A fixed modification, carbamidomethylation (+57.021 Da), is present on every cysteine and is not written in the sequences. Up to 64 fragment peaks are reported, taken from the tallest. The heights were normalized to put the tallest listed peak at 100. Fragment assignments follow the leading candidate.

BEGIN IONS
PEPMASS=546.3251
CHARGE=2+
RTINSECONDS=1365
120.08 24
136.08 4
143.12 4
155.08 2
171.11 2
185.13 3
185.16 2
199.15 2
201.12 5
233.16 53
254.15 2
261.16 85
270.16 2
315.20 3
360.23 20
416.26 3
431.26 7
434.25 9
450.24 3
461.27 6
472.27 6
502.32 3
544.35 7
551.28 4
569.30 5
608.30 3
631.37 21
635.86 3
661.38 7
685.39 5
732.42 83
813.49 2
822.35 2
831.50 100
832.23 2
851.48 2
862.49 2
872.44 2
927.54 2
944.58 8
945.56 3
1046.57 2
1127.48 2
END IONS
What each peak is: [(120.08, "imm(F)"), (185.13, "internal IA"), (201.12, "internal VT"), (233.16, "a2+"), (261.16, "b2+"), (360.23, "b3+"), (416.26, "y8++"), (431.26, "y4+"), (461.27, "b4+"), (544.35, "y5+"), (631.37, "y6+"), (661.38, "b6+"), (732.42, "b7+"), (813.49, "y8-H2O+"), (831.50, "y8+"), (927.54, "b9-H2O+"), (944.58, "y9+"), (945.56, "b9+")]
Peptide call: FLVTSIANVK
Certainty: firm
Elemental formula: C51H86N12O14; Share of listed intensity explained: 85%; Cleavages seen: 8 of 9; Measured neutral mass: 1090.636 Da; Order not shown by the fragments: N8-V9

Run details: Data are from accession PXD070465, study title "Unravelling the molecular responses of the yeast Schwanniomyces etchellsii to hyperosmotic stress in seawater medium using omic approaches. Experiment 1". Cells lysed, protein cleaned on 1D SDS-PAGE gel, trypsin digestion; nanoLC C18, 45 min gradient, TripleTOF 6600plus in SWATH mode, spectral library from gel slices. The sample: organism: Schwanniomyces etchellsii; strain: CECT 11406; material: yeast cells. Enzymatic digestion was performed using trypsin. Data acquired on TripleTOF 6600+.